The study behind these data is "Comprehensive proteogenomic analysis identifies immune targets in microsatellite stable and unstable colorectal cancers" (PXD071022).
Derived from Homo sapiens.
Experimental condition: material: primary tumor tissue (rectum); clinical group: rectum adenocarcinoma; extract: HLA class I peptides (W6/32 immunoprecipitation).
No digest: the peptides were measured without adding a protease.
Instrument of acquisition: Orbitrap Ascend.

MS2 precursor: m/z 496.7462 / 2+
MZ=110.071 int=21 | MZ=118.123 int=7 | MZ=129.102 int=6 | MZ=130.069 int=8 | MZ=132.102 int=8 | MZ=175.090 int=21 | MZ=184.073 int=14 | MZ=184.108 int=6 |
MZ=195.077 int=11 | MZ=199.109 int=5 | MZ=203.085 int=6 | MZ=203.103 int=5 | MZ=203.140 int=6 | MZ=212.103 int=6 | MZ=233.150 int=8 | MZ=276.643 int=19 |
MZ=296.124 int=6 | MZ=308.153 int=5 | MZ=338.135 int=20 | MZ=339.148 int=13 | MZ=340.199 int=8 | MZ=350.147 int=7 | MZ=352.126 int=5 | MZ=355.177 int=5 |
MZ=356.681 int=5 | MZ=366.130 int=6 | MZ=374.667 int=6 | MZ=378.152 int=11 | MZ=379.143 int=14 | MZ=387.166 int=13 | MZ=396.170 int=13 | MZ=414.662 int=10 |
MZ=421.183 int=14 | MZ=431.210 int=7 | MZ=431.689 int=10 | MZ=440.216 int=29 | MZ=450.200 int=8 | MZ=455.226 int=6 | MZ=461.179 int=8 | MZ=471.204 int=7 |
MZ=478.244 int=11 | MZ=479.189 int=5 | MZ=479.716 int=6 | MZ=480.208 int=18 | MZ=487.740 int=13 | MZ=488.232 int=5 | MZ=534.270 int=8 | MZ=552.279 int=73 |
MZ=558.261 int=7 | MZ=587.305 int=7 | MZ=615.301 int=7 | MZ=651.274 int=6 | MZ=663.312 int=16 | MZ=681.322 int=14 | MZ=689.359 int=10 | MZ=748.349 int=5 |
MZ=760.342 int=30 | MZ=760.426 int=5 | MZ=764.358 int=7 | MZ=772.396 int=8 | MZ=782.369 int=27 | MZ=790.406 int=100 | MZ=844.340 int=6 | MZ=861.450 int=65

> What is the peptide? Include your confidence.
MATNRADTL
Posterior probability: 0.99

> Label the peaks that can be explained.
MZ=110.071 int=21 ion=unknown | MZ=118.123 int=7 ion=unknown | MZ=129.102 int=6 ion=unknown | MZ=130.069 int=8 ion=unknown | MZ=132.102 int=8 ion=y1 | MZ=175.090 int=21 ion=a2 | MZ=184.073 int=14 ion=unknown | MZ=184.108 int=6 ion=unknown |
MZ=195.077 int=11 ion=unknown | MZ=199.109 int=5 ion=unknown | MZ=203.085 int=6 ion=b2 | MZ=203.103 int=5 ion=unknown | MZ=203.140 int=6 ion=unknown | MZ=212.103 int=6 ion=unknown | MZ=233.150 int=8 ion=y2 | MZ=276.643 int=19 ion=unknown |
MZ=296.124 int=6 ion=unknown | MZ=308.153 int=5 ion=unknown | MZ=338.135 int=20 ion=unknown | MZ=339.148 int=13 ion=unknown | MZ=340.199 int=8 ion=unknown | MZ=350.147 int=7 ion=unknown | MZ=352.126 int=5 ion=unknown | MZ=355.177 int=5 ion=unknown |
MZ=356.681 int=5 ion=unknown | MZ=366.130 int=6 ion=unknown | MZ=374.667 int=6 ion=unknown | MZ=378.152 int=11 ion=unknown | MZ=379.143 int=14 ion=unknown | MZ=387.166 int=13 ion=unknown | MZ=396.170 int=13 ion=unknown | MZ=414.662 int=10 ion=unknown |
MZ=421.183 int=14 ion=unknown | MZ=431.210 int=7 ion=unknown | MZ=431.689 int=10 ion=unknown | MZ=440.216 int=29 ion=unknown | MZ=450.200 int=8 ion=unknown | MZ=455.226 int=6 ion=unknown | MZ=461.179 int=8 ion=unknown | MZ=471.204 int=7 ion=unknown |
MZ=478.244 int=11 ion=unknown | MZ=479.189 int=5 ion=unknown | MZ=479.716 int=6 ion=unknown | MZ=480.208 int=18 ion=unknown | MZ=487.740 int=13 ion=prec-18^2 | MZ=488.232 int=5 ion=prec-17^2 | MZ=534.270 int=8 ion=unknown | MZ=552.279 int=73 ion=unknown |
MZ=558.261 int=7 ion=unknown | MZ=587.305 int=7 ion=unknown | MZ=615.301 int=7 ion=unknown | MZ=651.274 int=6 ion=unknown | MZ=663.312 int=16 ion=unknown | MZ=681.322 int=14 ion=unknown | MZ=689.359 int=10 ion=y6 | MZ=748.349 int=5 ion=unknown |
MZ=760.342 int=30 ion=b7 | MZ=760.426 int=5 ion=unknown | MZ=764.358 int=7 ion=unknown | MZ=772.396 int=8 ion=y7-18 | MZ=782.369 int=27 ion=unknown | MZ=790.406 int=100 ion=y7 | MZ=844.340 int=6 ion=unknown | MZ=861.450 int=65 ion=y8